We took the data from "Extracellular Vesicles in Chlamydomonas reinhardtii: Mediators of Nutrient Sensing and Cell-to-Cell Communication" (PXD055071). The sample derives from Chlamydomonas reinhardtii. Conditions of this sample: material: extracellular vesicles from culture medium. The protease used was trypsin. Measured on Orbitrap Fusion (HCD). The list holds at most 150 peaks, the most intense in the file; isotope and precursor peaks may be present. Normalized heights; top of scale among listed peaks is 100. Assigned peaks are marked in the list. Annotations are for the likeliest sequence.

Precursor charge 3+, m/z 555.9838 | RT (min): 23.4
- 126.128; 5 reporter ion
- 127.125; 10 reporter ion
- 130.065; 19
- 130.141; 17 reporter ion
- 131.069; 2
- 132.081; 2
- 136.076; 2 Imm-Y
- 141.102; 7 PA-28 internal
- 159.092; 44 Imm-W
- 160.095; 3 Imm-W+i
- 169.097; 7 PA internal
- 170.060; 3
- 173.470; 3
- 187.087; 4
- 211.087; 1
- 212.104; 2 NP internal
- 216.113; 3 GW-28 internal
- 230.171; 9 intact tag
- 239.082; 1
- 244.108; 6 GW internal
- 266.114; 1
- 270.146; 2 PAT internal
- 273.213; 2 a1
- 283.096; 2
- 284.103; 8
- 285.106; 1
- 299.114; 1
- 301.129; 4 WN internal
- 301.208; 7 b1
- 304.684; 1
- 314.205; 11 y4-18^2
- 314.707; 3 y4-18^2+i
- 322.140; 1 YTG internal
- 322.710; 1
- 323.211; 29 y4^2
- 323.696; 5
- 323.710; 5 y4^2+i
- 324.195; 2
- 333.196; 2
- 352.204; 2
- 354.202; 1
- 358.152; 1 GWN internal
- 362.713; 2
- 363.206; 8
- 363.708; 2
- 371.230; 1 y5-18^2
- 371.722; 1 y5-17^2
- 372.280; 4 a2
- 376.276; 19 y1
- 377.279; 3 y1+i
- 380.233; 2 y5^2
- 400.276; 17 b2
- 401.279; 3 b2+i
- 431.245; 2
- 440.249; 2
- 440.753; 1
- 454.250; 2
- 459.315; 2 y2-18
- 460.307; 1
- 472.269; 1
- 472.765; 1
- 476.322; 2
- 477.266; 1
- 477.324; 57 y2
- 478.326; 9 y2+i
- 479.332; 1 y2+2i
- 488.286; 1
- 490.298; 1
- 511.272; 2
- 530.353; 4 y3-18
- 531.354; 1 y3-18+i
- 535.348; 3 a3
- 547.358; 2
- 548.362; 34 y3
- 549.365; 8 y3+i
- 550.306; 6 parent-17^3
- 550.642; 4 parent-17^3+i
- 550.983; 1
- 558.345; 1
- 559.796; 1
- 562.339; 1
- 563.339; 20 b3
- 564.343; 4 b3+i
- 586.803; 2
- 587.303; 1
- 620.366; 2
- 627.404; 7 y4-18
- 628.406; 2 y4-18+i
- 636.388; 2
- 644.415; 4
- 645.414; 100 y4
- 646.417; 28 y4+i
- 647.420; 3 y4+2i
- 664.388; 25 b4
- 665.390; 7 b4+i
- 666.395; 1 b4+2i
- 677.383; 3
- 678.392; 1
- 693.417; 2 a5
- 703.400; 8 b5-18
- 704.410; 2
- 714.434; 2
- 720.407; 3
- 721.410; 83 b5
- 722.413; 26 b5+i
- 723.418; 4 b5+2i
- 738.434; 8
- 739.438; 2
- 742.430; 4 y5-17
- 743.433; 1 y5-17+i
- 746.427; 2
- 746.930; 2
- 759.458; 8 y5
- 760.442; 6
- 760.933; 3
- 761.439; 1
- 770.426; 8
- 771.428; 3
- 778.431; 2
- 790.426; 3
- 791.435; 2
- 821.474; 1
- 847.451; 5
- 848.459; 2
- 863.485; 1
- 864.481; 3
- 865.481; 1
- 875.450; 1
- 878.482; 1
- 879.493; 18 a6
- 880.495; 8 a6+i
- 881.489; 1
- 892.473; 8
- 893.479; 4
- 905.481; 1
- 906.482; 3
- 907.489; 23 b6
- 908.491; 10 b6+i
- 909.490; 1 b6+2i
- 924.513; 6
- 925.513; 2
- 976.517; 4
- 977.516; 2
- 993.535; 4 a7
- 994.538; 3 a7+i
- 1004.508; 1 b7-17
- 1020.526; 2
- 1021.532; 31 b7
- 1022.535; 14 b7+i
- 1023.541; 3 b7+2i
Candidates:
#1 [TMT6plex]-AVYTGWNPATK[TMT6plex] (prob. 0.99)
Formula: C72[13C]8H122N16[15N]2O20
Monoisotopic mass: 1664.9292 Da
Matched intensity: 79%
Bonds covered: 10 of 10
Protein match: Hydroxyproline-rich cell wall protein (CHLRE_16g693500v5, A0A2K3CSG2)
Order taken from the database: none